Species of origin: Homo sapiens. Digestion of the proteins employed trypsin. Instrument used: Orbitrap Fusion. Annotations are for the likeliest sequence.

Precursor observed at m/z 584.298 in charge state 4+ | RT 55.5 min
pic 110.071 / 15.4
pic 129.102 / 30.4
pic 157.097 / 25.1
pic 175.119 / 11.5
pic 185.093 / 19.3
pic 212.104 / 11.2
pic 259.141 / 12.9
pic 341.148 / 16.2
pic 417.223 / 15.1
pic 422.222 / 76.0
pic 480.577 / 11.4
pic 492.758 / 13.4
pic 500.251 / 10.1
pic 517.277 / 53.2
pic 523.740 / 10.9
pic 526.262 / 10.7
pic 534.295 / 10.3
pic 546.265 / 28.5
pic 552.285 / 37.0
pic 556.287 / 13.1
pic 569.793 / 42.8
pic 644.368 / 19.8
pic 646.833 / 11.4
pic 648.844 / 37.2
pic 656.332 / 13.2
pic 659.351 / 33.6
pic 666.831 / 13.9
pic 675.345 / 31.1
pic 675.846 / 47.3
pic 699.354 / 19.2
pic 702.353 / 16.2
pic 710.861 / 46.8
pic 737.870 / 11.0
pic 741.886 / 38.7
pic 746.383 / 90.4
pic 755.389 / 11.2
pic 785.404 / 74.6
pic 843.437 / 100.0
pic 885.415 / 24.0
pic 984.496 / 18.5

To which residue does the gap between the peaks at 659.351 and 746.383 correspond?
Observed 87.032, residue mass 87.032, matched to serine (S).

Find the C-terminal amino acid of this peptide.
Arginine [R].

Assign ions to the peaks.
175.119 y1 +R
417.223 y3 +QN
546.265 y4 +E
659.351 y5 +L
746.383 y6 +S
843.437 y7 +P
422.222 y7^2+
675.846 y14^2+
644.368 b5
492.758 b8^2+ +PEN
569.793 b10^2+ +PG
646.833 b12^2+ +PG
675.345 b13^2+ +G
710.861 b14^2+ +A
666.831 b13-NH3^2+
702.353 b14-NH3^2+
737.870 b15-NH3^2+
157.097 int. PS-CO
185.093 int. PS
212.104 int. NP
341.148 int. PEN
110.071 imm. H

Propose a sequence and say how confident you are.
KHHLQPENPGPGGAAPSLEQNR (secure, 99%)

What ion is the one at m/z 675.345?
That's b13^2+ at m/z 675.345, in other words the first 13 residues (KHHLQPENPGPGG), charge 2+.

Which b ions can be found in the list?
b5, b8, b10, b12, b13 and b14.